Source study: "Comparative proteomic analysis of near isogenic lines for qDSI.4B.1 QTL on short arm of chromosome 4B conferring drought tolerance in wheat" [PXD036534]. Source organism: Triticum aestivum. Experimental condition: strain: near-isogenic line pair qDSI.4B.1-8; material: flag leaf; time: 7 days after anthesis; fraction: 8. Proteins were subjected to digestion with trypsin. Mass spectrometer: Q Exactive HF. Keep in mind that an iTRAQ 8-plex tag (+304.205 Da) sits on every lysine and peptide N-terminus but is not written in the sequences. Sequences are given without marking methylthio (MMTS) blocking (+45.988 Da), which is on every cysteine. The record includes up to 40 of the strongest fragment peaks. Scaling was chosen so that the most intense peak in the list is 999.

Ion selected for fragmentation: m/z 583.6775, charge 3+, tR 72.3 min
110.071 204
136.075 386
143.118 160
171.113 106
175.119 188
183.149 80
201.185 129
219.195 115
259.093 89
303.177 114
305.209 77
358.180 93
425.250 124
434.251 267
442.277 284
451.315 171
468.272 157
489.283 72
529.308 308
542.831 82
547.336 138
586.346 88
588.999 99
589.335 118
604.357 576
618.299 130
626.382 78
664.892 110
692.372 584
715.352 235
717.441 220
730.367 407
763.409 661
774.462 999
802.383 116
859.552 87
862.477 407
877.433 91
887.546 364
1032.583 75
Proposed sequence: ELGIGIVAYSPLGR (confidence 0.99)
Modified residues: only the fixed ones; Molecular formula: C73[13C]7H133N20[15N]O22; Theoretical neutral mass: 1748.0139 Da; Error: -1.9 ppm; Cleavages seen: 11 of 13; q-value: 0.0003; Measured neutral mass: 1748.011 Da; Residues the ladder does not order: P11-G13
Explained peaks: 175.12 -> y1; 442.28 -> y4; 529.31 -> y5; 692.37 -> y6; 763.41 -> y7; 862.48 -> y8; 1032.58 -> y10; 434.25 -> b1; 547.34 -> b2; 604.36 -> b3; 717.44 -> b4; 774.46 -> b5; 887.55 -> b6; 425.25 -> y4-NH3; 586.35 -> b3-H2O; 859.55 -> a6; 143.12 -> internal-LG-CO; 171.11 -> internal-LG; 136.08 -> Imm-Y
Probably mixed in: YFDFASPWEQR, charge 3, m/z 583.95; its peaks: 303.18 -> y2; 618.30 -> y4; 715.35 -> y5; 730.37 -> b3; 802.38 -> y6; 877.43 -> b4